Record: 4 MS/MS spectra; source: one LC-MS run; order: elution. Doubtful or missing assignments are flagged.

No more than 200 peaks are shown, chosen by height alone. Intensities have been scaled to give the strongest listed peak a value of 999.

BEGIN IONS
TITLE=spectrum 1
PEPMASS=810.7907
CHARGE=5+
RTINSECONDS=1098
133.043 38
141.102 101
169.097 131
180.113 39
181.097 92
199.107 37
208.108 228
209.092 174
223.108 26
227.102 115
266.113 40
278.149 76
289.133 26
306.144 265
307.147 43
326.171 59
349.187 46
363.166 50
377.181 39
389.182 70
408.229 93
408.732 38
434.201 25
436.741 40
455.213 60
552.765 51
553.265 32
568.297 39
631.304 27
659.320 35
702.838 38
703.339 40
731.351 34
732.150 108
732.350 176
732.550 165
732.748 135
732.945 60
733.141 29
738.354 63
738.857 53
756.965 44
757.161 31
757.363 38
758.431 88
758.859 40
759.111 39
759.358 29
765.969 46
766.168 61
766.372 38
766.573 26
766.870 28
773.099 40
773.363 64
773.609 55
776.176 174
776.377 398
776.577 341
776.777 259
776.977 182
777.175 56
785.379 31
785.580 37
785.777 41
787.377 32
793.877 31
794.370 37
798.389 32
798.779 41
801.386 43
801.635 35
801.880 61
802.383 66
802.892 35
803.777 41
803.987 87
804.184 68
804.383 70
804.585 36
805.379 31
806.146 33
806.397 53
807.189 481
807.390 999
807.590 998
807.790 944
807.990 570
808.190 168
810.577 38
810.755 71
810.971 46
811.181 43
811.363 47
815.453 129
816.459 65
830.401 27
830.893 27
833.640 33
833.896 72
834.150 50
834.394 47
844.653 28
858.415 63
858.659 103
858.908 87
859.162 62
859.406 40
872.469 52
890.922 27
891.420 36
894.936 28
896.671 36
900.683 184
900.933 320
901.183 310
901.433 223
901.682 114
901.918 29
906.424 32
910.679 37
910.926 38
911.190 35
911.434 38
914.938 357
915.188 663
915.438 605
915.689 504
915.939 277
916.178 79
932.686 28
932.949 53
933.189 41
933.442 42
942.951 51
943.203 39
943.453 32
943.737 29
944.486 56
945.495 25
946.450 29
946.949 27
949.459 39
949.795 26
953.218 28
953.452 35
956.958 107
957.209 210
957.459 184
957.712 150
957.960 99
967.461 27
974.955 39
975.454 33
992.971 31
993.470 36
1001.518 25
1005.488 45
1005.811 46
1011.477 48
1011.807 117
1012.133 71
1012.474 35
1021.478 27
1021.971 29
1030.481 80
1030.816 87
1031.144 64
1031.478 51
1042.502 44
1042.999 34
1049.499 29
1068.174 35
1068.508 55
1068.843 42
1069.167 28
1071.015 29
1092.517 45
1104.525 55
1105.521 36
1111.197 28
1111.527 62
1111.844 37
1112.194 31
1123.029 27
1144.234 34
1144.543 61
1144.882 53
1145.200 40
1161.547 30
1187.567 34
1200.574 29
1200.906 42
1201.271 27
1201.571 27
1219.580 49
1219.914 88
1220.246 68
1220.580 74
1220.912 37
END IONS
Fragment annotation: no ion series assigned
Possible sequences: no confident match
Observed mass: 4048.917 Da

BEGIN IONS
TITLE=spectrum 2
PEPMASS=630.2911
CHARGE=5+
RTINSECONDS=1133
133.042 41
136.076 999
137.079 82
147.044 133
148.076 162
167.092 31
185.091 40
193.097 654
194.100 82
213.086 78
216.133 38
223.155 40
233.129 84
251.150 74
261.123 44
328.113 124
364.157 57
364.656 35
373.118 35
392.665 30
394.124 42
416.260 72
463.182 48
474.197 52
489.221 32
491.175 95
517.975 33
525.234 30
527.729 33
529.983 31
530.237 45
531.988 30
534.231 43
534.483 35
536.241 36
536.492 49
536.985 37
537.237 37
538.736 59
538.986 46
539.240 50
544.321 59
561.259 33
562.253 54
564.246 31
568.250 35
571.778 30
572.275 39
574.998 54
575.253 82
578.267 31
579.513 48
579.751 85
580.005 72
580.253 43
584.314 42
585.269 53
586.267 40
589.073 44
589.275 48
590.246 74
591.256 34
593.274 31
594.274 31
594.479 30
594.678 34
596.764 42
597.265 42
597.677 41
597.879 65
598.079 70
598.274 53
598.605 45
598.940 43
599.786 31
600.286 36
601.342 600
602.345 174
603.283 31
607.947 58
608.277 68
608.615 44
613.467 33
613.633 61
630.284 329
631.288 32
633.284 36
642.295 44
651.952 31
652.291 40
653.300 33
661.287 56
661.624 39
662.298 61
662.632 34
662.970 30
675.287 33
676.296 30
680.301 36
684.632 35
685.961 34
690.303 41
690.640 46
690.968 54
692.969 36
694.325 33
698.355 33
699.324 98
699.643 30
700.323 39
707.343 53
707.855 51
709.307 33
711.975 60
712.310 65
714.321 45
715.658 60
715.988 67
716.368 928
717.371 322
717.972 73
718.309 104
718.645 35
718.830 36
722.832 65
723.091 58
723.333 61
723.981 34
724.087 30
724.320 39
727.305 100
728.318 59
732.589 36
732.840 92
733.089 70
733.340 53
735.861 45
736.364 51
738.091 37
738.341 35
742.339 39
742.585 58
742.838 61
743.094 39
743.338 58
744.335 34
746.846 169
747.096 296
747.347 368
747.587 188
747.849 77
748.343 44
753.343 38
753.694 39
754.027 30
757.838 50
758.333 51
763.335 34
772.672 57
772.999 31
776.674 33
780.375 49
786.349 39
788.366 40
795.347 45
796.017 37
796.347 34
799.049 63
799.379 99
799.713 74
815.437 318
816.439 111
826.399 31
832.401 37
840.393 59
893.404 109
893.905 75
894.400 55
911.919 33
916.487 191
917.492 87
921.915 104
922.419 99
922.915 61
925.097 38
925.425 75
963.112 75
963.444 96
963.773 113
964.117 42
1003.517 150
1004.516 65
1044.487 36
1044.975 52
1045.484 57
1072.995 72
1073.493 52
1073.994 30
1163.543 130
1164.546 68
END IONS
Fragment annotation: 416.26 y3 | 544.32 y4 | 601.34 y5 | 716.37 y6 | 815.44 y7 | 916.49 y8 | 1003.52 y9 | 1163.54 y10 | 735.86 y12^2 | 921.92 y15^2 | 1073.00 y18^2 | 715.66 y18^3 | 799.05 y20^3 | 963.11 y24^3 | 578.27 y24^5 | 597.68 y25^5 | 261.12 b2 | 491.18 b4 | 662.30 b16^3 | 584.31 y5-17 | 698.36 y6-18 | 233.13 a2 | 463.18 a4 | 185.09 int. PD-28 | 213.09 int. PD | 216.13 int. SK | 223.16 int. HI-28 | 251.15 int. HI | 328.11 int. PDD | 373.12 int. PC(cam)D | 394.12 int. DDY | 590.25 int. PDDYV | 727.31 int. PDDYVH | 133.04 immonium C(cam) | 136.08 immonium Y | 137.08 immonium Y+i | 597.88 y25^5+i | 598.08 y25^5+2i | 598.27 y25^5+3i | 602.35 y5+i | 662.63 b16^3+i | 662.97 b16^3+2i | 715.99 y18^3+i | 717.37 y6+i | 736.36 y12^2+i | 799.38 y20^3+i | 799.71 y20^3+2i | 816.44 y7+i | 917.49 y8+i | 922.42 y15^2+i | 922.92 y15^2+2i | 963.44 y24^3+i | 963.77 y24^3+2i | 1004.52 y9+i | 1073.49 y18^2+i | 1073.99 y18^2+2i | 1164.55 y10+i
Possible sequences: {"YPDDYVHISSKPC(cam)DLH(cam)C(cam)STVDGQRQL": "40%", "YPDDYVHISSK(cam)PC(cam)DLHC(cam)STVDGQRQL": "15%", "YPDDYVH(cam)ISSKPC(cam)DLHC(cam)STVDGQRQL": "5%", "YPDDYVHISSKPC(cam)D(cam)LHC(cam)STVDGQRQL": "5%"}
Observed mass: 3146.419 Da

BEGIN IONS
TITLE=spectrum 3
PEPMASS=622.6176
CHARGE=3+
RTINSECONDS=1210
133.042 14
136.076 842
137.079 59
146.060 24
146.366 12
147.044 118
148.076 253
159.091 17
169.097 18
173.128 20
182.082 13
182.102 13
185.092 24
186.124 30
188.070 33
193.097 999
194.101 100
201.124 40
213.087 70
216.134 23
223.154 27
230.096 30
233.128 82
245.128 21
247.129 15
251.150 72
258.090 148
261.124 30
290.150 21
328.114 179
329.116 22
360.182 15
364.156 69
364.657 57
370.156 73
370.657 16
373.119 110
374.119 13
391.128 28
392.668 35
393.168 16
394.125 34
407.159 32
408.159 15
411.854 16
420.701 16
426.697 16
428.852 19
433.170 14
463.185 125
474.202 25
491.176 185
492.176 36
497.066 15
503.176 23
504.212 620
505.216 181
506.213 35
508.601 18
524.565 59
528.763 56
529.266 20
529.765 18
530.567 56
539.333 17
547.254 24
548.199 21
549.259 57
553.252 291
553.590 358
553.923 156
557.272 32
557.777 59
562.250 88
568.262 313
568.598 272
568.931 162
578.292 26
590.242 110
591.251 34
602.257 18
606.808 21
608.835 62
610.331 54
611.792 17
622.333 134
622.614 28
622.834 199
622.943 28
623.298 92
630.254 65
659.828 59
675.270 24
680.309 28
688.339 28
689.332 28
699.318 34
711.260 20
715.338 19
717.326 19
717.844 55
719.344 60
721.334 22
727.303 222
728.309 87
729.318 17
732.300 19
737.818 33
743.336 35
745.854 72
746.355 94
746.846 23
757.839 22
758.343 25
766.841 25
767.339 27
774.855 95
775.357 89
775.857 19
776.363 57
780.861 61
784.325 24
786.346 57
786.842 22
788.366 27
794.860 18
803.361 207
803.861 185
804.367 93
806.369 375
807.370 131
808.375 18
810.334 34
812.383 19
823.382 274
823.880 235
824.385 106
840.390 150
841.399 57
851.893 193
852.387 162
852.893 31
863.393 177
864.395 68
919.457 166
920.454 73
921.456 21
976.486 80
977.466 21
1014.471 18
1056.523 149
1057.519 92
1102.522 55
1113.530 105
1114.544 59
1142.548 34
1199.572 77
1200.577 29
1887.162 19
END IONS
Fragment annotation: 247.13 y2 | 407.16 y3 | 504.21 y4 | 719.34 y6 | 806.37 y7 | 919.46 y8 | 1056.52 y9 | 528.76 y9^2 | 578.29 y10^2 | 659.83 y11^2 | 745.85 y12^2 | 803.36 y13^2 | 851.89 y14^2 | 568.26 y14^3 | 261.12 b2 | 548.20 b4 | 711.26 b5 | 810.33 b6 | 474.20 b7^2 | 788.37 y7-18 | 794.86 y13-17^2 | 721.33 b12-18^2 | 233.13 a2 | 373.12 int. PC(cam)D | 784.33 int. PDD(cam)YVH | 133.04 immonium C(cam) | 136.08 immonium Y | 137.08 immonium Y+i | 374.12 int. PC(cam)D+i | 408.16 y3+i | 505.22 y4+i | 529.27 y9^2+i | 529.77 y9^2+2i | 568.60 y14^3+i | 568.93 y14^3+2i | 746.36 y12^2+i | 803.86 y13^2+i | 804.37 y13^2+2i | 807.37 y7+i | 808.38 y7+2i | 852.39 y14^2+i | 852.89 y14^2+2i | 920.45 y8+i | 921.46 y8+2i | 1057.52 y9+i
Possible sequences: {"YPDD(cam)YVHISSKPC(cam)DL": "65%", "YPD(cam)DYVHISSKPC(cam)DL": "5%"}
Observed mass: 1864.831 Da

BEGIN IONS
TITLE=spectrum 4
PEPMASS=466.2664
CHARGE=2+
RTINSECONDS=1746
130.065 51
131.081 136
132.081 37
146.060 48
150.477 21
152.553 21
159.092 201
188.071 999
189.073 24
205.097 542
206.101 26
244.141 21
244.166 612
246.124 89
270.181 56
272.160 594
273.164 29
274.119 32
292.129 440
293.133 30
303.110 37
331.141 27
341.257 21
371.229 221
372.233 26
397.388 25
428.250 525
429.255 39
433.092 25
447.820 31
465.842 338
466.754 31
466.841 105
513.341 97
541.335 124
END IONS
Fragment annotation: 205.10 y1 | 292.13 y2 | 272.16 b2 | 371.23 b3 | 428.25 b4 | 541.34 b5 | 274.12 y2-18 | 131.08 a1 | 244.17 a2 | 513.34 a5 | 270.18 int. LVG | 159.09 immonium W | 206.10 y1+i | 273.16 b2+i | 293.13 y2+i | 372.23 b3+i | 429.26 b4+i
Possible sequences: {"(cam)-TLVGIVSW": "75%"}
Observed mass: 930.518 Da

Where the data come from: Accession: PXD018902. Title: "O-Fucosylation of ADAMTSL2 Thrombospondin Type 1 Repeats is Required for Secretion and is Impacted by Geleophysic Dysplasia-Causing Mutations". This one is from Mus musculus. Ni-NTA-purified ADAMTSL2-Myc-6xHis denatured in urea, reduced with TCEP, alkylated with iodoacetamide, digested with trypsin or chymotrypsin, ZipTip desalted; nano-LC C18 30 min gradient, Q Exactive positive mode, top-10 HCD data-dependent MS/MS. Sample conditions: strain: HEK293T (expression host); material: purified recombinant ADAMTSL2-Myc-6xHis protein. Digestion: chymotrypsin. Measured on Q Exactive (HCD).